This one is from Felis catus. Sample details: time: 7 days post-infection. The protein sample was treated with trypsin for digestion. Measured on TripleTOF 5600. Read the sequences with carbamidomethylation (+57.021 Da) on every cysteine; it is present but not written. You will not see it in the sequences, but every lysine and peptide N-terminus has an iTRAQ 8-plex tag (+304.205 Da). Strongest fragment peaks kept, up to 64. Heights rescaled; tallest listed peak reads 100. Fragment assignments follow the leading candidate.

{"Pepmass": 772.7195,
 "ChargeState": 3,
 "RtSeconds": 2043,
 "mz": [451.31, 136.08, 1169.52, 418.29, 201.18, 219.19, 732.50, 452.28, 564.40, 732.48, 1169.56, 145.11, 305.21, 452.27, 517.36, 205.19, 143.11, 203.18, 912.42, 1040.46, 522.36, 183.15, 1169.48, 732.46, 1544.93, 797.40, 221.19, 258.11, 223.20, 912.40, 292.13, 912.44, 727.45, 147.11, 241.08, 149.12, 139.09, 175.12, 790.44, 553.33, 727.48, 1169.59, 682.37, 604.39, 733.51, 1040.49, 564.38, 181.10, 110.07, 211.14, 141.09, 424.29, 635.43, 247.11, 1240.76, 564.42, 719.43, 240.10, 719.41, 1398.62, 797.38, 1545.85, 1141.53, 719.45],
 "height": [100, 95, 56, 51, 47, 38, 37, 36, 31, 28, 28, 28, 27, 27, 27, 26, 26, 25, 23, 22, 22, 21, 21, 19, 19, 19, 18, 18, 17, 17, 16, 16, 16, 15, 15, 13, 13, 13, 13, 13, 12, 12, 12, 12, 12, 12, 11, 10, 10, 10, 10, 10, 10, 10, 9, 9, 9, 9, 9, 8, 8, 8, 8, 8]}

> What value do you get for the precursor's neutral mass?
2315.137 Da; that is (m/z − 1.00728) times 3.

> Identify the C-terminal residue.
Lysine (K)

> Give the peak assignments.
ion	m/z
y1+	451.31
y2+	564.40
y3+	727.48
b1+	452.28
b2+	553.33
b3+	682.37
b4+	797.40
b5+	912.42
b6+	1040.49
b7+	1169.52
a1+	424.29
a7+	1141.53
Y immonium	136.08
intact tag	305.21

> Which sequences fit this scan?
FTEDDQEYQEYLK (very strong)

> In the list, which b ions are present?
b1, b2, b3, b4, b5, b6 and b7.